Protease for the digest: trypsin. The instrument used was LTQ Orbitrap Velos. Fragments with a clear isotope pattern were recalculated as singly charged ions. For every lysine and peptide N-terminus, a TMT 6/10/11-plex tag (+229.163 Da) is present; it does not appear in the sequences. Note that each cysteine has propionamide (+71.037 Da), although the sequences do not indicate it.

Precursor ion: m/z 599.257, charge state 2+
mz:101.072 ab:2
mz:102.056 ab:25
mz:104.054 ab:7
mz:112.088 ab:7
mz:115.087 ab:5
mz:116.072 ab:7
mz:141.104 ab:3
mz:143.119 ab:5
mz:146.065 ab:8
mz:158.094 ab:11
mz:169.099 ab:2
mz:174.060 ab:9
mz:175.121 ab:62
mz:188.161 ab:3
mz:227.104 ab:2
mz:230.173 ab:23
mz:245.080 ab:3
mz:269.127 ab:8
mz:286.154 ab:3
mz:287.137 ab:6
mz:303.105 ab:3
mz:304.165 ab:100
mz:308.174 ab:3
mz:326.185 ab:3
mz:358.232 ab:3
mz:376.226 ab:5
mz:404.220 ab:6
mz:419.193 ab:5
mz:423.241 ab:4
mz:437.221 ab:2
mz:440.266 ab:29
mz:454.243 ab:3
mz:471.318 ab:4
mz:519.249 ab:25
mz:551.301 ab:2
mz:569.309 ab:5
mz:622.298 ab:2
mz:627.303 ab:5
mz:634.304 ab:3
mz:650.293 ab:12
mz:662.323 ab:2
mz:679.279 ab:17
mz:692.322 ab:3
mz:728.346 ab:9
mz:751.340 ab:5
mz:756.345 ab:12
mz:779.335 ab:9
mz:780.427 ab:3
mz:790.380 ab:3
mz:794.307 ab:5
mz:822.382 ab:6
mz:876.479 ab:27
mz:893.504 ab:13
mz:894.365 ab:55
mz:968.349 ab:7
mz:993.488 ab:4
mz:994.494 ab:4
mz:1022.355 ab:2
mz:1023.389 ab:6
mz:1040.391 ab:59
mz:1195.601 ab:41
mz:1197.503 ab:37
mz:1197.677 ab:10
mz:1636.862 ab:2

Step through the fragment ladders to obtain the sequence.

The 2+ precursor ion, m/z 599.257, has neutral mass 1196.499 Da.

The y ladder begins at 19.018 (water plus a proton) and is read from the C-terminus:
y1 175.121: +156.103 = R
y2 304.165: +129.044 = E
y3 419.193: +115.028 = D
y5 679.279: +260.086 = a gap that could be E + M
y6 794.307: +115.028 = D
End of the y ladder to MH+: 403.20 = C(+71.04) with the terminal +229.16

In the b series, reading runs from the N-terminus and begins at a proton (1.007):
b1 404.220: +403.213 = C(+71.04) with the terminal +229.16
b2 519.249: +115.029 = D
b3 650.293: +131.044 = M
b4 779.335: +129.042 = E
b5 894.365: +115.030 = D
Subtract the last b ion from the whole peptide (MH+, less water): 285.13 = a gap that could be E + R, or V + W

The peptide that matches is CDMEDER, with a calculated mass of 1196.500 Da.

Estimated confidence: 99%
Peak labels:
mz,ion
102.056,imm E
104.054,imm M
112.088,imm R-NH3
158.094,y1-NH3
175.121,y1
230.173,whole tag
245.080,int. ED
286.154,y2-H2O
287.137,y2-NH3
304.165,y2
376.226,a1
404.220,b1
419.193,y3
519.249,b2
622.298,a3
650.293,b3
679.279,y5
751.340,a4
779.335,b4
794.307,y6
894.365,b5